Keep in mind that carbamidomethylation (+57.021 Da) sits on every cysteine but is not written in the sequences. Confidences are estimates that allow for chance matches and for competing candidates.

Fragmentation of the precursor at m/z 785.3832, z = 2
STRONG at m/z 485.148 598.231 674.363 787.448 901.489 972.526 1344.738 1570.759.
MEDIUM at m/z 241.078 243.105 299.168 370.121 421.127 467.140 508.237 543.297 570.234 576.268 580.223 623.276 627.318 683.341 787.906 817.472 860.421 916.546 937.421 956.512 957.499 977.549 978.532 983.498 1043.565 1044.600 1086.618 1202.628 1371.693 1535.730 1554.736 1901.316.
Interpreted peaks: b2 = 241.08, int. LAN = 299.17, b3 = 370.12, b4-H2O = 467.14, b4 = 485.15, y4-NH3 = 543.30, a5 = 570.23, b5-H2O = 580.22, b5 = 598.23, y5 = 674.36, y6 = 787.45, y7 = 901.49, y8 = 972.53
Hits:
1. [Gln->pyro-Glu]-QEEDLANINQWVK (prob. 99%)
Elemental formula: C69H104N18O24; Mass error: +3.0 ppm; Bond coverage: 7 of 12; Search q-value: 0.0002; Organism: Mus musculus; Order taken from the database: Q1-E2, N9-K13

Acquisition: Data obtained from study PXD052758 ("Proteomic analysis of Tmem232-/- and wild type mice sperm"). Derived from Mus musculus. Sperm lysed in 8 M urea with protease inhibitors, sonicated, BCA-quantified, trypsin-digested, TMT-labelled; UPLC coupled to timsTOF Pro; MaxQuant search against UniProt mouse. Sample details: material: sperm from caudal epididymis; time: 8 weeks old; multiplexed genotypes: Tmem232 knockout and wild type. Digest: trypsin. Which instrument? timsTOF Pro. The software merged each recognised isotope cluster into one peak at charge 1.